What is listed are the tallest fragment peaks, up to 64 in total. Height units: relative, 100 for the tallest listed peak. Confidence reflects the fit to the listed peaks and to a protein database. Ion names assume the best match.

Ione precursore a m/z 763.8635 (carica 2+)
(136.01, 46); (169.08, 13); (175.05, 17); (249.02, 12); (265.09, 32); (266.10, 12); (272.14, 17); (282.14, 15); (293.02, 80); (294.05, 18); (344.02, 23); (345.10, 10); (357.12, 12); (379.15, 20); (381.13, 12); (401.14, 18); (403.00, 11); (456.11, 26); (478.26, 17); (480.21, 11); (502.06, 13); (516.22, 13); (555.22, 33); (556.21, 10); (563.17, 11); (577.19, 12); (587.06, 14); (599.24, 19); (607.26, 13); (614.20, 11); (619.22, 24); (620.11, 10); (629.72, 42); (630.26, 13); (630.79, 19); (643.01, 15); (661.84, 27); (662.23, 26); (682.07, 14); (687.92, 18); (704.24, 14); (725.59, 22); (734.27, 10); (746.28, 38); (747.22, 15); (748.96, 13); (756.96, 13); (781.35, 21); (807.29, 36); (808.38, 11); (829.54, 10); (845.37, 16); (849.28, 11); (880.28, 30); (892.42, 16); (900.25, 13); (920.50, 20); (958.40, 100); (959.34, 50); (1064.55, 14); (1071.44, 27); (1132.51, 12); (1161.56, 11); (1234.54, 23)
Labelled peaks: y1 at 175.05, y2 at 272.14, y3 at 403.00, y4 at 516.22, y6 at 746.28, y8 at 958.40, y9 at 1071.44, y10 at 1234.54, b2 at 293.02, b3 at 456.11, b6 at 781.35, a2 at 265.09, y6 M+1 at 747.22, y8 M+1 at 959.34
Leading candidate: YEYLPDTELMPR
Confidence in the match: very strong
Next best: none
Modifications: none
Molecular formula: C69H103N15O22S
Calculated monoisotopic mass: 1525.7123 Da
Precursor mass error: +0.1 ppm
Share of listed intensity explained: 35%
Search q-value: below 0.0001
From protein: Carbamoyltransferase (Tery_1703, Q114V6)
Position in protein: 429-440
Neutral mass: 1525.712 Da

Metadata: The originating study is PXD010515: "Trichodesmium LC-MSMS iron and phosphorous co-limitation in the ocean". The sample was prepared from Trichodesmium erythraeum IMS101. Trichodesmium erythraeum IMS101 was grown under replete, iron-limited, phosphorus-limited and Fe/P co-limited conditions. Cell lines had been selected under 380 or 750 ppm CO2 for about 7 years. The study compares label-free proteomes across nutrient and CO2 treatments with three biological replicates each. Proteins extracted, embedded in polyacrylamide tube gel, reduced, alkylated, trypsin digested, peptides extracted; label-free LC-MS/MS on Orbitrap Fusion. Conditions of this sample: strain: IMS101. Cleavage enzyme: trypsin. Instrument for these spectra: Orbitrap Fusion. Fragment masses are of low resolution, good to about 0.5 m/z.